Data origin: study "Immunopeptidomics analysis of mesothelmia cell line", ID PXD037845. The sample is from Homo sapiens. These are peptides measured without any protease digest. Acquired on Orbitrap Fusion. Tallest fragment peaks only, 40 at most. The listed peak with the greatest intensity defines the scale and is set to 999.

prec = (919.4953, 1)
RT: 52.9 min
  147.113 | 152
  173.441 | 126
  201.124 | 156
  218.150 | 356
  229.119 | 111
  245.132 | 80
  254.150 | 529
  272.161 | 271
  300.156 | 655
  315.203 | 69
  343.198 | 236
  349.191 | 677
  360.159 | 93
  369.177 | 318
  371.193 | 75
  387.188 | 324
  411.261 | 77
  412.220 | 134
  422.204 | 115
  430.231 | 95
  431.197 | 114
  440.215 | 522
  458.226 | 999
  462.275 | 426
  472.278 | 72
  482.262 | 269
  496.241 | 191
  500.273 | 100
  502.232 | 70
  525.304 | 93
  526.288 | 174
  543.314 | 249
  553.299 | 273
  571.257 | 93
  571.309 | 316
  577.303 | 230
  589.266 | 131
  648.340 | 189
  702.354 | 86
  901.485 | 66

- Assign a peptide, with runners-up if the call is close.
  ASLADIMAK - 0.99

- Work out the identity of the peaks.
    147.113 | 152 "y1"
  173.441 | 126 "unknown"
  201.124 | 156 "internal-SL"
  218.150 | 356 "y2"
  229.119 | 111 "internal-DI"
  245.132 | 80 "internal-IM"
  254.150 | 529 "unknown"
  272.161 | 271 "b3"
  300.156 | 655 "internal-LAD"
  315.203 | 69 "a4"
  343.198 | 236 "b4"
  349.191 | 677 "y3"
  360.159 | 93 "internal-DIM"
  369.177 | 318 "unknown"
  371.193 | 75 "unknown"
  387.188 | 324 "internal-SLAD"
  411.261 | 77 "unknown"
  412.220 | 134 "unknown"
  422.204 | 115 "unknown"
  430.231 | 95 "a5"
  431.197 | 114 "internal-ADIM"
  440.215 | 522 "b5-H2O"
  458.226 | 999 "b5"
  462.275 | 426 "y4"
  472.278 | 72 "unknown"
  482.262 | 269 "unknown"
  496.241 | 191 "unknown"
  500.273 | 100 "unknown"
  502.232 | 70 "unknown"
  525.304 | 93 "unknown"
  526.288 | 174 "unknown"
  543.314 | 249 "a6"
  553.299 | 273 "b6-H2O"
  571.257 | 93 "unknown"
  571.309 | 316 "b6"
  577.303 | 230 "y5"
  589.266 | 131 "unknown"
  648.340 | 189 "y6"
  702.354 | 86 "b7"
  901.485 | 66 "precursor-H2O"

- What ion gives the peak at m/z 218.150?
  m/z 218.150 is due to y2, that is, the last 2 residues (AK), charge 1+.

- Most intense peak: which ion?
  The identity of the m/z 458.226 peak is b5: the first 5 residues (ASLAD), charge 1+.